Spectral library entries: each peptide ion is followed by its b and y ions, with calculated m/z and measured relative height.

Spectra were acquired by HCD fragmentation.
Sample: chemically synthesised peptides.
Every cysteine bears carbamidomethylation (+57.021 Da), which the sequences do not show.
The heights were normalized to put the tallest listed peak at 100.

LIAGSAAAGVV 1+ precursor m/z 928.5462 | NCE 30
-----
227.175; 33% "b2+"
298.213; 37% "b3+"
442.266; 44% "b5+"
513.303; 77% "b6+"
584.340; 100% "b7+"
655.377; 60% "b8+"
712.399; 77% "b9+"
811.467; 33% "b10+"
-----

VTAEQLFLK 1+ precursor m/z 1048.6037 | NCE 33
-----
147.113; 24% "y1+"
201.123; 14% "b2+"
260.197; 31% "y2+"
272.160; 9% "b3+"
401.203; 52% "b4+"
407.265; 87% "y3+"
520.349; 77% "y4+"
529.262; 86% "b5+"
642.346; 100% "b6+"
648.408; 41% "y5+"
777.451; 19% "y6+"
789.414; 44% "b7+"
848.488; 21% "y7+"
902.498; 10% "b8+"
949.535; 12% "y8+"
-----

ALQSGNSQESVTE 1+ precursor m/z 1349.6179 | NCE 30
-----
185.128; 27% "b2+"
249.108; 27% "y2+"
313.187; 60% "b3+"
400.219; 34% "b4+"
457.241; 22% "b5+"
571.283; 78% "b6+"
658.315; 100% "b7+"
692.310; 18% "y6+"
786.374; 53% "b8+"
915.417; 77% "b9+"
1002.449; 43% "b10+"
1101.517; 25% "b11+"
-----

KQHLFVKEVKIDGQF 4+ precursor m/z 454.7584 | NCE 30
-----
166.086; 100% "y1+"
197.614; 2% "b3++"
254.156; 3% "b4++"
257.161; 4% "b2+"
327.690; 9% "b5++"
370.554; 1% "b9+++"
394.220; 19% "b3+"
413.252; 2% "b10+++"
441.271; 7% "b7++"
450.947; 2% "b11+++"
489.289; 7% "b12+++"
505.793; 9% "b8++"
507.304; 11% "b4+"
508.296; 18% "b13+++"
550.982; 5% "b14+++"
555.327; 12% "b9++"
619.374; 6% "b10++"
654.372; 8% "b5+"
675.916; 9% "b11++"
733.430; 2% "b12++"
753.441; 13% "b6+"
761.941; 2% "b13++"
1010.578; 1% "b8+"
-----

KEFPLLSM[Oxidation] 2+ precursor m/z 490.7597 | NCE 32
-----
166.053; 64% "y1+"
253.085; 100% "y2+"
258.145; 8% "b2+"
366.169; 10% "y3+"
405.213; 22% "b3+"
502.266; 6% "b4+"
576.306; 11% "y5+"
615.350; 21% "b5+"
728.434; 27% "b6+"
815.466; 16% "b7+"
-----

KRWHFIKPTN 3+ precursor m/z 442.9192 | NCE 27
-----
133.061; 57% "y1+"
234.108; 6% "y2+"
285.203; 3% "b2+"
304.674; 100% "b4++"
331.161; 37% "y3+"
360.208; 18% "y6++"
378.209; 72% "b5++"
428.737; 5% "y7++"
434.751; 31% "b6++"
459.256; 28% "y4+"
471.283; 2% "b3+"
498.798; 23% "b7++"
521.777; 3% "y8++"
547.325; 11% "b8++"
572.340; 30% "y5+"
597.848; 41% "b9++"
599.828; 7% "y9++"
608.342; 24% "b4+"
719.409; 19% "y6+"
755.410; 2% "b5+"
868.494; 8% "b6+"
996.589; 3% "b7+"
-----

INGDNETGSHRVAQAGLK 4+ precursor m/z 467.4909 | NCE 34
-----
147.113; 43% "y1+"
228.134; 14% "b2+"
260.197; 10% "y2+"
285.156; 3% "b3+"
317.218; 12% "y3+"
388.255; 11% "y4+"
408.898; 6% "y12+++"
421.764; 6% "y8++"
490.293; 12% "y9++"
514.226; 4% "b5+"
533.809; 18% "y10++"
547.276; 3% "y16+++"
562.320; 79% "y11++"
574.284; 8% "b17+++"
587.351; 6% "y6+"
612.844; 100% "y12++"
676.321; 7% "b13++"
677.365; 30% "y13++"
686.420; 3% "y7+"
734.387; 33% "y14++"
791.900; 12% "y15++"
804.380; 4% "b16++"
820.411; 19% "y16++"
-----

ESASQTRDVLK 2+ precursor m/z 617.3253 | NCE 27
-----
147.113; 82% "y1+"
217.082; 7% "b2+"
260.197; 46% "y2+"
288.119; 5% "b3+"
359.265; 38% "y3+"
375.151; 4% "b4+"
438.196; 10% "b8++"
473.769; 10% "y8++"
474.292; 6% "y4+"
487.731; 17% "b9++"
503.210; 2% "b5+"
509.288; 31% "y9++"
544.273; 8% "b10++"
552.804; 59% "y10++"
604.257; 1% "b6+"
630.393; 6% "y5+"
731.441; 19% "y6+"
760.358; 4% "b7+"
859.500; 13% "y7+"
875.385; 53% "b8+"
946.532; 27% "y8+"
974.454; 59% "b9+"
1017.569; 15% "y9+"
1087.538; 100% "b10+"
1104.601; 4% "y10+"
-----

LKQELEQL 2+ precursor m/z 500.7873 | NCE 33
-----
132.102; 100% "y1+"
242.186; 46% "b2+"
260.160; 41% "y2+"
306.689; 7% "b5++"
370.245; 41% "b3+"
389.203; 6% "y3+"
435.240; 4% "b7++"
499.287; 63% "b4+"
612.372; 54% "b5+"
741.414; 61% "b6+"
869.473; 22% "b7+"
887.483; 24% "y7+"
-----

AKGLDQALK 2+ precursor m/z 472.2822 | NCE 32
-----
147.113; 13% "y1+"
200.139; 12% "b2+"
257.161; 2% "b3+"
260.197; 10% "y2+"
331.234; 7% "y3+"
399.229; 2% "b8++"
436.764; 24% "y8++"
459.293; 10% "y4+"
574.320; 12% "y5+"
613.330; 5% "b6+"
684.367; 6% "b7+"
687.404; 6% "y6+"
744.425; 100% "y7+"
872.520; 3% "y8+"
-----

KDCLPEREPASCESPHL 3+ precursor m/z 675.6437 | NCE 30
-----
132.102; 2% "y1+"
244.129; 35% "b2+"
269.161; 23% "y2+"
366.214; 38% "y3+"
404.160; 3% "b3+"
453.246; 10% "y4+"
499.224; 7% "y9++"
514.745; 7% "b8++"
517.244; 10% "b4+"
598.790; 5% "b10++"
641.796; 5% "y11++"
642.306; 12% "b11++"
722.321; 7% "b12++"
742.319; 5% "y6+"
743.339; 2% "b6+"
754.844; 70% "y13++"
786.843; 13% "b13++"
811.386; 27% "y14++"
829.351; 5% "y7+"
830.359; 37% "b14++"
878.885; 8% "b15++"
891.401; 82% "y15++"
900.388; 3% "y8+"
947.415; 3% "b16++"
948.914; 100% "y16++"
997.441; 8% "y9+"
1126.483; 3% "y10+"
-----

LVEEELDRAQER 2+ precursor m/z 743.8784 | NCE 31
-----
175.119; 100% "y1+"
213.160; 44% "b2+"
304.162; 14% "y2+"
342.202; 17% "b3+"
387.696; 5% "y6++"
432.220; 13% "y3+"
444.238; 35% "y7++"
471.245; 12% "b4+"
503.257; 37% "y4+"
508.760; 51% "y8++"
573.281; 76% "y9++"
600.288; 15% "b5+"
637.802; 24% "y10++"
659.358; 67% "y5+"
687.336; 18% "y11++"
713.372; 6% "b6+"
828.399; 20% "b7+"
984.500; 15% "b8+"
1055.537; 8% "b9+"
1183.595; 7% "b10+"
1274.597; 4% "y10+"
1312.638; 42% "b11+"
-----

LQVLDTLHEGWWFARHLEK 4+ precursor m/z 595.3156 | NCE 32
-----
147.113; 24% "y1+"
228.138; 7% "y5+++"
242.150; 100% "b2+"
276.155; 11% "y2+"
341.218; 12% "b3+"
377.222; 1% "y6++"
389.239; 8% "y3+"
450.756; 4% "y7++"
526.298; 5% "y4+"
532.600; 17% "y12+++"
543.796; 6% "y8++"
570.295; 5% "y13+++"
603.978; 14% "y14+++"
636.835; 4% "y9++"
642.320; 34% "y15+++"
665.346; 20% "y10++"
680.015; 60% "y16+++"
682.399; 6% "y5+"
713.037; 53% "y17+++"
729.867; 30% "y11++"
744.716; 11% "b18+++"
753.437; 11% "y6+"
798.397; 70% "y12++"
854.939; 20% "y13++"
900.505; 14% "y7+"
905.463; 24% "y14++"
962.976; 70% "y15++"
1019.518; 29% "y16++"
1069.052; 1% "y17++"
1086.584; 7% "y8+"
1329.685; 7% "y10+"
1458.728; 3% "y11+"
-----